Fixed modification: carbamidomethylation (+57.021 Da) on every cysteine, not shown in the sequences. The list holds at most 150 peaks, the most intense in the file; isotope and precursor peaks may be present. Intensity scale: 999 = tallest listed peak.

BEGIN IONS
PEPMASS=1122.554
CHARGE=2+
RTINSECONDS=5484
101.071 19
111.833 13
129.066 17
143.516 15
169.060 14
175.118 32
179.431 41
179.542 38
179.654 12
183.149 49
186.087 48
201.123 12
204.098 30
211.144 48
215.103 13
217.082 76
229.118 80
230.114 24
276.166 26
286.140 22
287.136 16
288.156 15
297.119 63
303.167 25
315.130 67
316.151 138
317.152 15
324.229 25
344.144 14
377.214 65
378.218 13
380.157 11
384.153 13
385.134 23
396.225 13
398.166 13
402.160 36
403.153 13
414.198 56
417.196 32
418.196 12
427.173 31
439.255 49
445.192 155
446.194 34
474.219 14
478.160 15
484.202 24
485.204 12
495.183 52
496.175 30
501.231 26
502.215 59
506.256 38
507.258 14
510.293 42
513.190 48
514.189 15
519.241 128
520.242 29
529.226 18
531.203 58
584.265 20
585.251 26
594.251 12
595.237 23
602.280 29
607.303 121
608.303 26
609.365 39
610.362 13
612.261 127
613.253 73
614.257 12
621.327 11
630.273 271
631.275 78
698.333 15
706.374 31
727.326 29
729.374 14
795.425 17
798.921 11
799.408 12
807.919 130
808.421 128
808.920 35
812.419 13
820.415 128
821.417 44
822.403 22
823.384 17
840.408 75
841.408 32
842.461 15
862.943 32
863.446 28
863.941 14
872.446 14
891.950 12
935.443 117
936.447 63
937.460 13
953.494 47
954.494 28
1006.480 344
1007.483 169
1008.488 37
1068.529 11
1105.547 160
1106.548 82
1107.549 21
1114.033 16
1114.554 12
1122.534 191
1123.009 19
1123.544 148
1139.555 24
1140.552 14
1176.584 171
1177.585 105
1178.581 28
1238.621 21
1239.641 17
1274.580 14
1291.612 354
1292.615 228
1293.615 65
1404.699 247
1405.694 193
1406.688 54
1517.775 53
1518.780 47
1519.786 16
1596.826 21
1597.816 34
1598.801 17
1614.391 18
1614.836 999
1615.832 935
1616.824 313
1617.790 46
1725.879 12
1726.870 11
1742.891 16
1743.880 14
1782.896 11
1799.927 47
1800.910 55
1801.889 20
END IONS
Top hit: TDVEGQPIIDAVADNVTETTR [0.99]
Chemical formula: C93H154N26O38
Theoretical neutral mass: 2243.0917 Da
Backbone bonds with an ion: 19 of 20
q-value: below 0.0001
Protein match: Multifunctional fusion protein (lpxC, A0A412PAC7)
Residues: 42-62
Organism: Bacteroides intestinalis
Observed mass: 2243.093 Da
Interpreted peaks: 175.118 (y1) | 276.166 (y2) | 377.214 (y3) | 506.256 (y4) | 607.303 (y5) | 706.374 (y6) | 820.415 (y7) | 935.443 (y8) | 1006.480 (y9) | 1105.547 (y10) | 1176.584 (y11) | 1291.612 (y12) | 1404.699 (y13) | 1517.775 (y14) | 1614.836 (y15) | 807.919 (y15++) | 1742.891 (y16) | 1799.927 (y17) | 217.082 (b2) | 316.151 (b3) | 445.192 (b4) | 502.215 (b5) | 630.273 (b6) | 727.326 (b7) | 840.408 (b8) | 953.494 (b9) | 1068.529 (b10) | 1139.555 (b11) | 1238.621 (b12) | 1274.580 (y12-NH3) | 1596.826 (y15-H2O) | 1597.816 (y15-NH3) | 798.921 (y15-H2O++) | 799.408 (y15-NH3++) | 1725.879 (y16-NH3) | 862.943 (y16-H2O++) | 1782.896 (y17-NH3) | 891.950 (y17-NH3++) | 484.202 (b5-H2O) | 612.261 (b6-H2O) | 822.403 (b8-H2O) | 823.384 (b8-NH3) | 288.156 (a3) | 417.196 (a4) | 474.219 (a5) | 602.280 (a6) | 812.419 (a8) | 1114.033 (parent-NH3++) | 183.149 (int(PI-CO)) | 186.087 (int(GQ)) | 201.123 (int(VT)) | 211.144 (int(PI)) | 215.103 (int(DV)) | 229.118 (int(VE)) | 286.140 (int(VEG)) | 297.119 (int(EGQ-H2O)) | 315.130 (int(EGQ)) | 324.229 (int(PII)) | 344.144 (int(DVE)) | 396.225 (int(GQPI)) | 414.198 (int(VEGQ)) | 439.255 (int(PIID)) | 510.293 (int(PIIDA)) | 609.365 (int(PIIDAV)) | 101.071 (immonium Q) | 317.152 (b3 isotope) | 378.218 (y3 isotope) | 418.196 (a4 isotope) | 446.194 (b4 isotope) | 485.204 (b5-H2O isotope) | 507.258 (y4 isotope) | 608.303 (y5 isotope) | 631.275 (b6 isotope) | 808.421 (y15++ isotope) | 808.920 (y15++ 2nd isotope) | 821.417 (y7 isotope) | 841.408 (b8 isotope) | 863.446 (y16-H2O++ isotope) | 863.941 (y16-H2O++ 2nd isotope) | 936.447 (y8 isotope) | 954.494 (b9 isotope) | 1007.483 (y9 isotope) | 1008.488 (y9 2nd isotope) | 1106.548 (y10 isotope) | 1107.549 (y10 2nd isotope) | 1140.552 (b11 isotope) | 1177.585 (y11 isotope) | 1178.581 (y11 2nd isotope) | 1292.615 (y12 isotope) | 1293.615 (y12 2nd isotope) | 1405.694 (y13 isotope) | 1406.688 (y13 2nd isotope) | 1518.780 (y14 isotope) | 1519.786 (y14 2nd isotope) | 1615.832 (y15 isotope) | 1616.824 (y15 2nd isotope) | 1726.870 (y16-NH3 isotope) | 1743.880 (y16 isotope)

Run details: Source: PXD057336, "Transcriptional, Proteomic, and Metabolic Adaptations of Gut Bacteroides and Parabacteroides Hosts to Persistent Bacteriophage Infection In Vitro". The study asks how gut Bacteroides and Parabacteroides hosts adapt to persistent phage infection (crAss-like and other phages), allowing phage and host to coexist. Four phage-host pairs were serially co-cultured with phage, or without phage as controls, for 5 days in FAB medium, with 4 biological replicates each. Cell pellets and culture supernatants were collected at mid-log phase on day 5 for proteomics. The proteins were cleaved with trypsin. Peptides were fragmented with HCD and the spectra were recorded on Orbitrap Exploris 480.